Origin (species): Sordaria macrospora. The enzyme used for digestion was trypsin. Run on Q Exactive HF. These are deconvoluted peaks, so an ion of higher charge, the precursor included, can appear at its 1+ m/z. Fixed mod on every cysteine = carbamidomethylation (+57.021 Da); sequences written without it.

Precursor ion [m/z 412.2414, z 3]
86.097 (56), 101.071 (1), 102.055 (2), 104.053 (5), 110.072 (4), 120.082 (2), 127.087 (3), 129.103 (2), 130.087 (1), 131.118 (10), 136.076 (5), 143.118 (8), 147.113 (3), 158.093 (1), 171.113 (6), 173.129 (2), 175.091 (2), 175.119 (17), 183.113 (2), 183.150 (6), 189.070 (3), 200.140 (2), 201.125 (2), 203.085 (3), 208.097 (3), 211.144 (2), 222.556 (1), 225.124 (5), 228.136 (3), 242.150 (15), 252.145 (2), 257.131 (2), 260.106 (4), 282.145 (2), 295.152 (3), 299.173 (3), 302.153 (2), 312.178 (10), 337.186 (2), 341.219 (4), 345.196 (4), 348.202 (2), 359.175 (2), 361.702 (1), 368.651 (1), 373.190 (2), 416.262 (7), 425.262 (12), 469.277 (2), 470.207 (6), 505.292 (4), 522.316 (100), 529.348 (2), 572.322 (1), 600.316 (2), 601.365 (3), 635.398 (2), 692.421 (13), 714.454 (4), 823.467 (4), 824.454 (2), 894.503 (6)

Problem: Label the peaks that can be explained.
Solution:
ion	m/z
y4	522.316
imm L/I	86.097
y1	175.119
b2	242.150
y6	692.421
y3	425.262
y2	312.178
int. VA-CO	143.118
int. VA	171.113
y8	894.503
int. IP-CO	183.150
imm M	104.053
b2-NH3	225.124
y7	823.467
imm H	110.072
b3	341.219
y4-NH3	505.292
int. AMG	260.106
y2-NH3	295.152
int. QVA	299.173
int. QV	228.136
int. AM	203.085
int. MG	189.070
int. AMGI	373.190
int. VAM	302.153
int. AM-CO	175.091
int. VAMG	359.175
int. QV-CO	200.140
int. IP	211.144
int. PLH	348.202
b6	600.316
y5	635.398
a6	572.322
imm Q	101.071
y1-NH3	158.093

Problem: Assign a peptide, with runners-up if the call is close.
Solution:
* LQVAMGIPLHR, very high, 99%

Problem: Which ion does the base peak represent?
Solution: mz=522.316; ion=y4; description=the last 4 residues (PLHR), charge 1+

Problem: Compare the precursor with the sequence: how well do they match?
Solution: With a calculated m/z of 412.2411, the error comes to +0.6 ppm.

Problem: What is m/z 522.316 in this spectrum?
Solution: m/z 522.316 = y4; the last 4 residues (PLHR), charge 1+.

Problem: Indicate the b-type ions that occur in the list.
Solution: b2, b3 and b6.